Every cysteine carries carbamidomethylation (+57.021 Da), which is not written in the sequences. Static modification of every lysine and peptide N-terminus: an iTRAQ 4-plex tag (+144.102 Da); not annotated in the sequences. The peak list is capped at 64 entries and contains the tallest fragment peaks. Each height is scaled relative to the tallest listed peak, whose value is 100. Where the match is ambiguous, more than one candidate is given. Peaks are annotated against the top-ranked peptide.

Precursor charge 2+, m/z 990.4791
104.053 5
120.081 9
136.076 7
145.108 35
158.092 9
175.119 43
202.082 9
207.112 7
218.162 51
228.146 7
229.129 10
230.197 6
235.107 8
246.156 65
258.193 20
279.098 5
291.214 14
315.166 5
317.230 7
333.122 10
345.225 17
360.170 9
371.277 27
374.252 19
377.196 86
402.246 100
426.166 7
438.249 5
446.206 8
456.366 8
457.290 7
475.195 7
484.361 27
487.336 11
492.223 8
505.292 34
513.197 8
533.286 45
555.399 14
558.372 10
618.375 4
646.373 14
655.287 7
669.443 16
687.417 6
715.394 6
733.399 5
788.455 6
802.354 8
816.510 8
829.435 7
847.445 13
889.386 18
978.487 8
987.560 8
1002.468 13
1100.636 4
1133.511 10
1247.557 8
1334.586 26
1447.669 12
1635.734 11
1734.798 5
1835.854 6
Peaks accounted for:
- 104.05: immonium M
- 120.08: immonium F
- 136.08: immonium Y
- 145.11: cleaved tag
- 158.09: y1-NH3
- 175.12: y1
- 202.08: SN internal
- 207.11: SF-CO internal
- 218.16: a1
- 228.15: y2-H2O
- 229.13: y2-NH3
- 235.11: SF internal
- 246.16: b1
- 279.10: YD internal
- 315.17: LSN internal
- 317.23: a2
- 333.12: SNM internal
- 345.23: b2
- 360.17: y3-NH3
- 374.25: a3
- 377.20: y3
- 402.25: b3
- 426.17: FYD internal
- 446.21: MLSN internal
- 475.20: y4-NH3
- 492.22: y4
- 505.29: a4
- 513.20: SFYD internal
- 533.29: b4
- 618.38: a5
- 646.37: b5
- 655.29: y5
- 715.39: b6-H2O
- 733.40: b6
- 802.35: y6
- 829.44: b7-H2O
- 847.45: b7
- 889.39: y7
- 978.49: b8
- 1002.47: y8
- 1133.51: y9
- 1247.56: y10
- 1334.59: y11
- 1447.67: y12
- 1635.73: y14
- 1734.80: b14
Proposed sequence: TVGMLSNMISFYDMAR
Estimated probability: 99%
Formula: C83[13C]3H138N21[15N]O25S3 | Precursor error: -0.0 ppm | Share of listed intensity explained: 80% | Protein match: V-type proton ATPase catalytic subunit A (Atp6v1a, P50516) | Position in protein: 537-552 | Residues whose order the peaks leave open: none

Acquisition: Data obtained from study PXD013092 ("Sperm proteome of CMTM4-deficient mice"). Organism: Mus musculus. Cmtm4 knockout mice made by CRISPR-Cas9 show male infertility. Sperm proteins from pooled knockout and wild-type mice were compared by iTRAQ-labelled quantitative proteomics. The sample: material: sperm; itraq mix: Cmtm4 knockout and wild type. Digestion protease: trypsin. Spectra from Q Exactive.